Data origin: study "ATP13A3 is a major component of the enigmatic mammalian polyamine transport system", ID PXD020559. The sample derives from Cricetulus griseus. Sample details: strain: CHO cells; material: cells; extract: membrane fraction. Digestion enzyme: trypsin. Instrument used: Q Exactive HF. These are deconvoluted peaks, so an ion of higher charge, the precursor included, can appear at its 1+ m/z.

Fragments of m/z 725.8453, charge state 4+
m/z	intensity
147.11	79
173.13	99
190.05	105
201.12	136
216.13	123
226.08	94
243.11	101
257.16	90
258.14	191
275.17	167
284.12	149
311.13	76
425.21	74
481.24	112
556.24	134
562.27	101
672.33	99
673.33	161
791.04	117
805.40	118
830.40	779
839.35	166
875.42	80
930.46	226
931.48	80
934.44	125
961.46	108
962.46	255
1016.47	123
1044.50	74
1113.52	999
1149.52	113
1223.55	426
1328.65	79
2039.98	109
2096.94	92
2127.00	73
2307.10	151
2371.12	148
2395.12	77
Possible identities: {"LSNQSPM(ox)SPEKEVESKPGEPGGQTDQK": 0.90}
PTMs: oxidation on M7; Matched intensity: 65%; Bond coverage: 10 of 26; Source protein: Trans-Golgi network integral membrane protein 2 (Tgoln2, A0A9J7GGY1); Protein positions: 186-212; Organism: Cricetulus griseus; Order not fixed by the main ion series: L1-S2, N3-S5, P6-M7, P9-E14, S15-K16, G18-E19, P20-D25
Peaks accounted for:
147.11	79	y1
173.13	99	a2
190.05	105	?
201.12	136	b2
216.13	123	int(SK)
226.08	94	?
243.11	101	int(NQ)
257.16	90	y2-H2O
258.14	191	y2-NH3
275.17	167	y2
284.12	149	int(PGE)
311.13	76	?
425.21	74	b4-H2O
481.24	112	?
556.24	134	int(PGGQTD)
562.27	101	?
672.33	99	?
673.33	161	?
791.04	117	y22+++
805.40	118	?
830.40	779	y8
839.35	166	?
875.42	80	?
930.46	226	?
931.48	80	?
934.44	125	b17-NH3++
961.46	108	?
962.46	255	b18-H2O++
1016.47	123	y10
1044.50	74	?
1113.52	999	y11
1149.52	113	?
1223.55	426	?
1328.65	79	y13
2039.98	109	y19
2096.94	92	?
2127.00	73	y20
2307.10	151	y22-CH4SO
2371.12	148	y22
2395.12	77	?